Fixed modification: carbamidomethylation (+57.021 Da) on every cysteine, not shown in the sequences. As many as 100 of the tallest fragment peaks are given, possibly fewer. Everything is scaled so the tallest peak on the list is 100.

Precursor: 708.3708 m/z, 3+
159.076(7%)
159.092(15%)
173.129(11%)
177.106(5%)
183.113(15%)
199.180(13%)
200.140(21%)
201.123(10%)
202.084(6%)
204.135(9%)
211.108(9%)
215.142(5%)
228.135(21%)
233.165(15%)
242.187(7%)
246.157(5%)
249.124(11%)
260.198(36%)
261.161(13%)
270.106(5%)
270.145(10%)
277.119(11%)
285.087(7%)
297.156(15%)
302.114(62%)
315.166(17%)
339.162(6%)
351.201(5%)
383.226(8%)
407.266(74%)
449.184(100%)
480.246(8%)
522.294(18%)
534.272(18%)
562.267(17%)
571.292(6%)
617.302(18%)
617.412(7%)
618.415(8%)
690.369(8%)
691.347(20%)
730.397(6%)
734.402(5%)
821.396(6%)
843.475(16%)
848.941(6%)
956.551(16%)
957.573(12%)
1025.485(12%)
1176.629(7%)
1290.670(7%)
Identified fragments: 204.135 y2, 351.201 y3, 480.246 y4, 617.302 y5, 730.397 y6, 843.475 y7, 956.551 y8, 1176.629 y10, 1290.670 y11, 228.135 b2, 315.166 b3, 211.108 b2-NH3, 297.156 b3-H2O, 200.140 a2
Possible sequences: {"LNSLFEENGYILLHEFGK": "99%"}
PTMs: none
Formula: C99H147N23O29
Theoretical neutral mass: 2122.0735 Da
Share of listed intensity explained: 23%
Bonds covered: 11 of 17
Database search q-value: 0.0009

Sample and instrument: Recorded for this sample: organism: Plasmodium falciparum; strain: NF54; extract: streptavidin pull-down of biotinylated proteins; method: nanoLC-MS/MS Orbitrap Exploris 480 DDA positive mode. The peptides come from proteins digested with trypsin. Peptides were fragmented with HCD.